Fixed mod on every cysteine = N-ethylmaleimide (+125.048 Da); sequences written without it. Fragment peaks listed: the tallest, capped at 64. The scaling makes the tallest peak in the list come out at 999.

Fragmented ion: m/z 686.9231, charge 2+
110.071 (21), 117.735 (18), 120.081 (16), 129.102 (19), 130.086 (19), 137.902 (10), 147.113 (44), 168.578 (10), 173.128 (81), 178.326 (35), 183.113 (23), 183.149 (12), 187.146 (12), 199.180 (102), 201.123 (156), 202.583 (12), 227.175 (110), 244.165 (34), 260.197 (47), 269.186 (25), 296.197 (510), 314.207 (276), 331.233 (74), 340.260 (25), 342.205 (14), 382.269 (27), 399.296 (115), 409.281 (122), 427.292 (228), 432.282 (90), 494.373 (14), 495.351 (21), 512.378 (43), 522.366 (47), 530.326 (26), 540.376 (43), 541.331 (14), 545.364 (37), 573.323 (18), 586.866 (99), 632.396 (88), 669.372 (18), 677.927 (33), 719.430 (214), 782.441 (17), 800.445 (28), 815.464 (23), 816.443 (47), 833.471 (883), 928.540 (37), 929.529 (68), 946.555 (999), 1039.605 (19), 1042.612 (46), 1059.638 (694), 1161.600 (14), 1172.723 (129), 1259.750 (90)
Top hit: LSILLNSSLTALK
How sure: confident
Chemical formula: C62H113N15O19; Precursor mass error: -1.5 ppm; Explained intensity: 93%; Bonds covered: 12 of 12; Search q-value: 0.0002; Precursor neutral mass: 1371.832 Da; Order not fixed by the main ion series: none
Interpreted peaks: y(9) (946.56), y(8) (833.47), y(10) (1059.64), b(3)-H2O (296.20), b(3) (314.21), b(4) (427.29), y(7) (719.43), b(2) (201.12), y(11) (1172.72), b(4)-H2O (409.28), a(4) (399.30), internal IL (227.18), internal IL-CO (199.18), y(11)++ (586.87), y(12) (1259.75), y(4) (432.28), y(6) (632.40), a(2) (173.13), y(3) (331.23), y(9)-NH3 (929.53), y(2) (260.20), b(5)-H2O (522.37), y(8)-NH3 (816.44), b(10) (1042.61), y(1) (147.11), a(5) (512.38), b(5) (540.38), y(5) (545.36), y(9)-H2O (928.54), y(10)++ (530.33), internal ILL (340.26), b(2)-H2O (183.11), y(8)-H2O (815.46), y(1)-H2O (129.10), y(1)-NH3 (130.09)

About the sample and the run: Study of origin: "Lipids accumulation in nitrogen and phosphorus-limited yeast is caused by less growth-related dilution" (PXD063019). Species listed for the study: Yarrowia lipolytica and Rhodotorula toruloides. Sample details: strain: IFO0880; material: cells; method: label-free data-dependent acquisition, Orbitrap Fusion Lumos. Proteolysis: trypsin. The fragments were produced by HCD.